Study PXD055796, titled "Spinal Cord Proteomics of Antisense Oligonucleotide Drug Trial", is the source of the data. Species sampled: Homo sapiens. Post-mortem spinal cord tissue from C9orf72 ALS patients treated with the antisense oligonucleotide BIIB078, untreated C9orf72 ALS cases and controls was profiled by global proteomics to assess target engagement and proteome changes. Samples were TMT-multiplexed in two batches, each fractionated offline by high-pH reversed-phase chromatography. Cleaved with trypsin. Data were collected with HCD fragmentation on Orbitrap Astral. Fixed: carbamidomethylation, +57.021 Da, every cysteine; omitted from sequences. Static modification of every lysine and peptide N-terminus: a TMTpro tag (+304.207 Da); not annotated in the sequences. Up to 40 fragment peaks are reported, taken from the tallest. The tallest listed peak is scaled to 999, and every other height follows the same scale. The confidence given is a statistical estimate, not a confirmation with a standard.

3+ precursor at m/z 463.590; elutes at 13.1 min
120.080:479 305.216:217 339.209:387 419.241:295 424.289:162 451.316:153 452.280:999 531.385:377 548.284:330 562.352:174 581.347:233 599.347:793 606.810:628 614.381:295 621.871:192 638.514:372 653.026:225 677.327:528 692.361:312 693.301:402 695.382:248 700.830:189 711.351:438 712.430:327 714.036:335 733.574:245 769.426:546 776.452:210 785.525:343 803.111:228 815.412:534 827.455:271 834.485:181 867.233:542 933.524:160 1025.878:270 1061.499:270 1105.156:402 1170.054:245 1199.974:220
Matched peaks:
419.241  y3
548.284  y4
677.327  y5
452.280  b1
599.347  b2
712.430  b3
424.289  a1
120.080  F immonium
Proposed peptides:
- FFIEEMIR | 0.98
Chemical formula: C59[13C]7H102N12[15N]2O16S; Calculated mass: 1387.7494 Da; Intensity explained: 28%; Observed mass: 1387.748 Da; Order taken from the database: M6-R8